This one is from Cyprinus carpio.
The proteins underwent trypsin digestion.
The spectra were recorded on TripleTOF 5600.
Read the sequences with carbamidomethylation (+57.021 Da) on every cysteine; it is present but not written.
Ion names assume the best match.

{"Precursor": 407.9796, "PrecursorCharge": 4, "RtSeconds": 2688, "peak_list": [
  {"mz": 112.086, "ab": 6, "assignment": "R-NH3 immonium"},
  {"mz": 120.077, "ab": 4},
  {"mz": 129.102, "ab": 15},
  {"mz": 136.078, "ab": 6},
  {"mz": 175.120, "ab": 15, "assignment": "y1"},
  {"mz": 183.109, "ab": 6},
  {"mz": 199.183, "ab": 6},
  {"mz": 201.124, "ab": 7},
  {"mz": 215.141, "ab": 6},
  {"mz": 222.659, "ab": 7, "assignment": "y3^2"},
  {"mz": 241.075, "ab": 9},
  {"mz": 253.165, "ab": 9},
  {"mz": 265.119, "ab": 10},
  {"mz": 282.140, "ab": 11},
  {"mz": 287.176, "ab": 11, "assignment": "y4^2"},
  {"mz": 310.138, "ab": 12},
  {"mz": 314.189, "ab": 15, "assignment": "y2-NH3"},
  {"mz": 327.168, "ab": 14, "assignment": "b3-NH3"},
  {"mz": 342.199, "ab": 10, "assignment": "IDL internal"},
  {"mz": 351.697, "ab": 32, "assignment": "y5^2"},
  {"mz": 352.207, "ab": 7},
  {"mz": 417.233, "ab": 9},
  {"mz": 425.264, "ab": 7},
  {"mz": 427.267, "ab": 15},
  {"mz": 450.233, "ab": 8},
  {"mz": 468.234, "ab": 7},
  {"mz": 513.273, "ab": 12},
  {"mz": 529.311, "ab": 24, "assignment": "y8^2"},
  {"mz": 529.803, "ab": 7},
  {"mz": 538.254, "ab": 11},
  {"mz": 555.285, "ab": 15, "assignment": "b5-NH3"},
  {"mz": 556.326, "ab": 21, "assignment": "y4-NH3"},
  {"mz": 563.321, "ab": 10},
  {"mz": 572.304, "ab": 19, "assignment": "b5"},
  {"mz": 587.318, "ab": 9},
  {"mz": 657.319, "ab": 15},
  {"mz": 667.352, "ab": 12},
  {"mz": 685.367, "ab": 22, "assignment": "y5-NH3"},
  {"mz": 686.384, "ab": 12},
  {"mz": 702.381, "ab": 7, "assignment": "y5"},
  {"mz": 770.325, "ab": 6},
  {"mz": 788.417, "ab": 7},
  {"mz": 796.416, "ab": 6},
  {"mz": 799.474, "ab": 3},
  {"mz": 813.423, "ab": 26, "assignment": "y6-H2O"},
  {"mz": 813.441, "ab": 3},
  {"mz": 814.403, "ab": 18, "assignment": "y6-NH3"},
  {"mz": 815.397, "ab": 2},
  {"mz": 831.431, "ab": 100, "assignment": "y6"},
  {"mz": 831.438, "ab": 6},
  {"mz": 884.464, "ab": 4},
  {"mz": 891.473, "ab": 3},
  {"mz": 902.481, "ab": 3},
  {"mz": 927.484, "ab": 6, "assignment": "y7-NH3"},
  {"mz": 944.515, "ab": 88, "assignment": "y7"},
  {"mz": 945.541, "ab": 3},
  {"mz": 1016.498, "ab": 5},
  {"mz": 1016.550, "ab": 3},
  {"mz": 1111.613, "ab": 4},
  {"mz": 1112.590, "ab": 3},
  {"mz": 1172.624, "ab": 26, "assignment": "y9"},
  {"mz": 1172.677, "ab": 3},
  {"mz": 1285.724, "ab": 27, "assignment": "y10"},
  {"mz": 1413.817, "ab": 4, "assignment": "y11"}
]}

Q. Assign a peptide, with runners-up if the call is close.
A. NTKIDLLEEELRR
How sure: confident

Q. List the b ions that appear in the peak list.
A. b5.

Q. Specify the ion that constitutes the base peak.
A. m/z 831.431 is due to y6, that is, the last 6 residues (EEELRR), charge 1+.

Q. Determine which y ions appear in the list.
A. y1, y3, y4, y5, y6, y7, y8, y9, y10 and y11.